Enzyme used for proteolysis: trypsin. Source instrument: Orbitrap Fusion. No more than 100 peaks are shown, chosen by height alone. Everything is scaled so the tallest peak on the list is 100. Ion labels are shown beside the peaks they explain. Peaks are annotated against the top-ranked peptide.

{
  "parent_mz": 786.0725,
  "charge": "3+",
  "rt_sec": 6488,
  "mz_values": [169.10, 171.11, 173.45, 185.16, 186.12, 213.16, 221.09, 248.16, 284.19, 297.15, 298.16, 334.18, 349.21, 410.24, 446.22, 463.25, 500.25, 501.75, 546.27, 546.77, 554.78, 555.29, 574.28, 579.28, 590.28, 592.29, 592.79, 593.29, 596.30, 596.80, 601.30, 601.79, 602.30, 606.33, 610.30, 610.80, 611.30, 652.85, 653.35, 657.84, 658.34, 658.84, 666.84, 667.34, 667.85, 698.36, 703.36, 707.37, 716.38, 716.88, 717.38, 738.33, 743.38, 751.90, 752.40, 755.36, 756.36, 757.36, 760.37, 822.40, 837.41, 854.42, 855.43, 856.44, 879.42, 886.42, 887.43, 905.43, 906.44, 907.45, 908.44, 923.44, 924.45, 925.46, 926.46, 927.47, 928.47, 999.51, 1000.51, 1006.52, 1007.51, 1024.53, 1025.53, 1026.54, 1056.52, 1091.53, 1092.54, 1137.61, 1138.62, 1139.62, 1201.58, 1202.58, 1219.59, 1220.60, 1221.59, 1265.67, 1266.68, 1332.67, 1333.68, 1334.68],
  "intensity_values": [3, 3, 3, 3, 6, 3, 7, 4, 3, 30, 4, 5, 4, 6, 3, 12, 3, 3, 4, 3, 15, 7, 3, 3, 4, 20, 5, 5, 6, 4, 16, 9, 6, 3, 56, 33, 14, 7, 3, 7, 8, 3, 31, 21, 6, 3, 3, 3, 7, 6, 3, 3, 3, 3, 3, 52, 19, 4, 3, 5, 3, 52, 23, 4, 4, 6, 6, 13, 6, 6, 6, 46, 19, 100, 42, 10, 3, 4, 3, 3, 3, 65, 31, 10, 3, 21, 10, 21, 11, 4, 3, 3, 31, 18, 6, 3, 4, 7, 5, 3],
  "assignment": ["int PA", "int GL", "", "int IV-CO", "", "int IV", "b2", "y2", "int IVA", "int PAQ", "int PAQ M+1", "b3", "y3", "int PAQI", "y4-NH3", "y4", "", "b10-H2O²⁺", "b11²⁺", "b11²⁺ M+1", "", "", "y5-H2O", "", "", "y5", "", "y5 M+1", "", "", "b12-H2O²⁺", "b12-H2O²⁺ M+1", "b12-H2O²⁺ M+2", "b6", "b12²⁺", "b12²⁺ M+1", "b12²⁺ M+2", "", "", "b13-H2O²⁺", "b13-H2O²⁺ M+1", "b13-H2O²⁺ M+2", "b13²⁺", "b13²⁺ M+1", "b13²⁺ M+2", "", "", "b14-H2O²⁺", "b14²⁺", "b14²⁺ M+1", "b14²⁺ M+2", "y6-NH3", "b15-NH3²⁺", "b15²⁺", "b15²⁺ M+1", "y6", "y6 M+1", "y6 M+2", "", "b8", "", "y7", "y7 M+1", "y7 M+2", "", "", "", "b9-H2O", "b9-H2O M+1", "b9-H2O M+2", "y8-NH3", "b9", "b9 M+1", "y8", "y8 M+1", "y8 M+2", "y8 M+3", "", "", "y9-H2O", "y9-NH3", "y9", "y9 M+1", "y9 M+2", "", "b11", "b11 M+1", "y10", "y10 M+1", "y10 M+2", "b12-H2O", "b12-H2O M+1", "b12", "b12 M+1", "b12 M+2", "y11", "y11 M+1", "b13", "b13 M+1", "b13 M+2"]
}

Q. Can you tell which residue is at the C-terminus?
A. Lysine (K).

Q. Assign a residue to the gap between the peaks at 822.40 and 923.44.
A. The separation is 101.04, consistent with threonine (T) at residue mass 101.05.

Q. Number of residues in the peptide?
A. It contains 22 residues.

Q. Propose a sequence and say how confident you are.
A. YGLGSKDTTPAQIVAVYENTTK
Probability correct: 99%

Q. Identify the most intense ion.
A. The peak at m/z 925.46 is the ion y8, which here means the last 8 residues (AVYENTTK), charge 1+.

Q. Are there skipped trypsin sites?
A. Cleavage was missed after K6, for a total of 1.

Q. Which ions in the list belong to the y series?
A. y2, y3, y4, y5, y6, y7, y8, y9, y10 and y11.

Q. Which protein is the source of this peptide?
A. Pyruvate:ferredoxin oxidoreductase (nifJ, A0A3E2VL12, Enterocloster citroniae), residues 363 to 384; the same sequence is also encoded elsewhere (other genes: 1).